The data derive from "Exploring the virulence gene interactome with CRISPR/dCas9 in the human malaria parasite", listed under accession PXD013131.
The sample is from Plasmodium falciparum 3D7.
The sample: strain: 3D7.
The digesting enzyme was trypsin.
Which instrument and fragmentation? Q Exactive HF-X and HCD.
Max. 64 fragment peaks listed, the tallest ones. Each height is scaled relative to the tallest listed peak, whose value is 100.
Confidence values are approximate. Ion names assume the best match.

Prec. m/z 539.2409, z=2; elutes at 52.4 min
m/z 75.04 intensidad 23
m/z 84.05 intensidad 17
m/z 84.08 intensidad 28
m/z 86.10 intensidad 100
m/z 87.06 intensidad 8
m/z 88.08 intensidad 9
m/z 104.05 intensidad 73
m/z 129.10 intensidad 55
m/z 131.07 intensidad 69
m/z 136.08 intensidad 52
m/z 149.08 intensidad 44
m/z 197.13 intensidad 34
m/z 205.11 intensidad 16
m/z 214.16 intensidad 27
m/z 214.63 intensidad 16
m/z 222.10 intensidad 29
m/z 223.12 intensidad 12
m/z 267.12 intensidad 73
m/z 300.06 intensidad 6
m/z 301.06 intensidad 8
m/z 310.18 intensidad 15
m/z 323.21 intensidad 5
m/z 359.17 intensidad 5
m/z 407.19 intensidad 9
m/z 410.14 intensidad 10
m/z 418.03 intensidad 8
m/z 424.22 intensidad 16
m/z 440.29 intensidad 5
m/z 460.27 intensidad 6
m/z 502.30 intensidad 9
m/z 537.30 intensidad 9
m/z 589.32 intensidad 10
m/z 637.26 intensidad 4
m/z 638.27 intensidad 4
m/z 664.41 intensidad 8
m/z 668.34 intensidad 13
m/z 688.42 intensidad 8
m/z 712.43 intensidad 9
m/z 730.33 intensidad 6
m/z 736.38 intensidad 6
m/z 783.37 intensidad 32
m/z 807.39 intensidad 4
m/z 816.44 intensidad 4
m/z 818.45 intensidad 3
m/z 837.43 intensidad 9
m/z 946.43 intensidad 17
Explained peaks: 86.10 (immonium L/I), 267.12 (a2), 104.05 (immonium M), 129.10 (y1-H2O), 136.08 (immonium Y), 783.37 (y6), 84.08 (immonium K-NH3), 946.43 (y7), 424.22 (y3), 310.18 (y2), 668.34 (y5), 410.14 (b3), 537.30 (y4), 407.19 (y3-NH3), 87.06 (immonium N), 359.17 (internal-MLN)
Candidate: MYDMLNYK
Match probability: 0.99
Modified residues: none
Elemental formula: C48H72N10O14S2
Monoisotopic mass: 1076.4671 Da
Cleavages seen: 6 of 7
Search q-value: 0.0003
Precursor neutral mass: 1076.467 Da